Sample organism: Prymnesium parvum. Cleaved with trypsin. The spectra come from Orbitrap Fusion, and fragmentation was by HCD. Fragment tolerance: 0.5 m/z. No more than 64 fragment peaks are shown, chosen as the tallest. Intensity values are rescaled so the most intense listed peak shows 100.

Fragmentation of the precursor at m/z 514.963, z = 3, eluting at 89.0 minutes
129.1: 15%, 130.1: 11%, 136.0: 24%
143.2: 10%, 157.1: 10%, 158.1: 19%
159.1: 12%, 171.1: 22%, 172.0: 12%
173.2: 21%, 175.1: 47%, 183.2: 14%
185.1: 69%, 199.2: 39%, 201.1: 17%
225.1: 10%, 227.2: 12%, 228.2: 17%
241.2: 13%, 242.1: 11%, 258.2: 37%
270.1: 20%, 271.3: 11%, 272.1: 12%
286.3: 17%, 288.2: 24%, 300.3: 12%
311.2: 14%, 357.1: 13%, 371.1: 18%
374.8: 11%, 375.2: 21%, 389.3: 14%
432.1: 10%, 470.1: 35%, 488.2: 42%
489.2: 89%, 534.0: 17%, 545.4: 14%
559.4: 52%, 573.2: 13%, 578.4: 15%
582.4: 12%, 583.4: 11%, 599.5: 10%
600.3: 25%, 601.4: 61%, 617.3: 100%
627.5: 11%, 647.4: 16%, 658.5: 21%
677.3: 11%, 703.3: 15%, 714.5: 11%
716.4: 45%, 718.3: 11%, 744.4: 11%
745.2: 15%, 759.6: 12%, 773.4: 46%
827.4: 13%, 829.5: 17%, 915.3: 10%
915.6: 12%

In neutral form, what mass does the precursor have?
1541.867 Da, obtained as 3 × (m/z − 1.00728).

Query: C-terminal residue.
It is arginine (R).

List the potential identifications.
ILSDTALLVQGGSLR
Reliability: firm
Competing matches: n/a

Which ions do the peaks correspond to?
157.1 -> y1-H2O | 175.1 -> y1 | 199.2 -> a2 | 227.2 -> b2 | 288.2 -> y2 | 375.2 -> y3 | 489.2 -> y5 | 601.4 -> b6 | 617.3 -> y6 | 714.5 -> b7 | 716.4 -> y7 | 827.4 -> b8 | 829.5 -> y8

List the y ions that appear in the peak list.
y1, y2, y3, y5, y6, y7 and y8.